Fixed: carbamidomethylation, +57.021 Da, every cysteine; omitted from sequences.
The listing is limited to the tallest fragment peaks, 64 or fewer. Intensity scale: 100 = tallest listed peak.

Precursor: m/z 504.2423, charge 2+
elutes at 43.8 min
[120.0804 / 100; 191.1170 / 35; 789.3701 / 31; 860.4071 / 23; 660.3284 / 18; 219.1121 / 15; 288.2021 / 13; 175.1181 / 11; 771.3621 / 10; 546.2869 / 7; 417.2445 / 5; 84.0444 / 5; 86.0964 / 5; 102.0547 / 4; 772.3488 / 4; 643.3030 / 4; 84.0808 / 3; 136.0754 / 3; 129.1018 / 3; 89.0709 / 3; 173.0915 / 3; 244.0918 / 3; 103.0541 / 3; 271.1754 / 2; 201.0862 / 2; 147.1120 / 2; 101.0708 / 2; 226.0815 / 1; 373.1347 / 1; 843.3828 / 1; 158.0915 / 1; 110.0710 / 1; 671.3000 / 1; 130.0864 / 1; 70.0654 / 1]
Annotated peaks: 175.1181 (y1+ +R); 288.2021 (y2+ +L); 417.2445 (y3+ +E); 546.2869 (y4+ +E); 660.3284 (y5+ +N); 789.3701 (y6+ +E); 860.4071 (y7+ +A); 219.1121 (b2+ +FA); 158.0915 (y1-NH3+); 271.1754 (y2-NH3+); 643.3030 (y5-NH3+); 771.3621 (y6-H2O+); 772.3488 (y6-NH3+); 843.3828 (y7-NH3+); 191.1170 (a2+); 173.0915 (int. AE-CO); 201.0862 (int. AE); 226.0815 (int. EN-H2O); 244.0918 (int. EN); 373.1347 (int. ENE); 84.0444 (imm(E-H2O)); 86.0964 (imm(L/I)); 102.0547 (imm(E)); 120.0804 (imm(F))
Peptide call: FAENEELR
Match probability: 99%
PTMs: none; Formula: C43H66N12O16; Cleavages seen: 7 of 7; Protein match: SLC8A (MEDL_51639, A0A8S3U1S0); Residues: 369-376; Taxon: Mytilus edulis; Measured neutral mass: 1006.470 Da; Residues the ladder does not order: none

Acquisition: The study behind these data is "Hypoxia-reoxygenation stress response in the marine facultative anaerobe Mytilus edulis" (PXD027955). Sampled organism(s): Mytilus edulis. Recorded for this sample: material: digestive gland mitochondria; extract: phosphoprotein enrichment; treatment: normoxic control. Digestion enzyme: trypsin. Instrument used: Q Exactive.